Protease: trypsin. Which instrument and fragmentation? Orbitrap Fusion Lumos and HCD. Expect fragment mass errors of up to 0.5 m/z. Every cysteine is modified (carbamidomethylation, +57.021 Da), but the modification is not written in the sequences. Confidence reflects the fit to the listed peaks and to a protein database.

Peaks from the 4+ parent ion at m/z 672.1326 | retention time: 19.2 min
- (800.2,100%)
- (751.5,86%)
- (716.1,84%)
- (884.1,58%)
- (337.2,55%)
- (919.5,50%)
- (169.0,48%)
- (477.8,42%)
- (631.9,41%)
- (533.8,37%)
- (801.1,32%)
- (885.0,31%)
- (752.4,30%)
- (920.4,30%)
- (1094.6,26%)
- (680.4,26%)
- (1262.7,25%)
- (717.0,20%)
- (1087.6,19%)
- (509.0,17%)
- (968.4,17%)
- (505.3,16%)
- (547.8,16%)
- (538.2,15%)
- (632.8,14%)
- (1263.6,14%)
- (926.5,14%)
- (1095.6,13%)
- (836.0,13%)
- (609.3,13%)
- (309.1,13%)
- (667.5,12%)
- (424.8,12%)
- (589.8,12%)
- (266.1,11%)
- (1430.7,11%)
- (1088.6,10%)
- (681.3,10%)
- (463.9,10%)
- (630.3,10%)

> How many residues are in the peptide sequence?
It contains 29 residues.

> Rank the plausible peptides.
KPVAAAAAAPAPAPAPAPAPAPAKPKEEK
Match confidence: 99%
Competing matches: n/a

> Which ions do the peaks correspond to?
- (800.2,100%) [y16^2]
- (751.5,86%) [b9 or y15^2]
- (716.1,84%) [y14^2]
- (884.1,58%) [y18^2]
- (337.2,55%) [unassigned]
- (919.5,50%) [b11 or y19^2]
- (169.0,48%) [unassigned]
- (477.8,42%) [y14^3]
- (631.9,41%) [y12^2]
- (533.8,37%) [y16^3]
- (801.1,32%) [unassigned]
- (885.0,31%) [unassigned]
- (752.4,30%) [unassigned]
- (920.4,30%) [unassigned]
- (1094.6,26%) [y10]
- (680.4,26%) [b8]
- (1262.7,25%) [y12]
- (717.0,20%) [unassigned]
- (1087.6,19%) [b13]
- (509.0,17%) [b12^2]
- (968.4,17%) [y20^2]
- (505.3,16%) [unassigned]
- (547.8,16%) [y10^2]
- (538.2,15%) [b6]
- (632.8,14%) [unassigned]
- (1263.6,14%) [y12 isotope]
- (926.5,14%) [y8]
- (1095.6,13%) [y10 isotope]
- (836.0,13%) [unassigned]
- (609.3,13%) [b7]
- (309.1,13%) [unassigned]
- (667.5,12%) [y13^2]
- (424.8,12%) [b10^2]
- (589.8,12%) [y18^3]
- (266.1,11%) [unassigned]
- (1430.7,11%) [y14]
- (1088.6,10%) [b13 isotope]
- (681.3,10%) [b8 isotope]
- (463.9,10%) [y8^2]
- (630.3,10%) [y5]

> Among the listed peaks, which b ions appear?
b6, b7, b8, b10, b12 and b13.

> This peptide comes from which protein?
Myosin light chain 1/3, skeletal muscle isoform (MYL1, P05976), residues 9 to 37.

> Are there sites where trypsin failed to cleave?
Missed cleavage count: 1; located after K26.

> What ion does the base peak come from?
m/z 800.2 = y16^2; the last 16 residues (PAPAPAPAPAKPKEEK), charge 2+.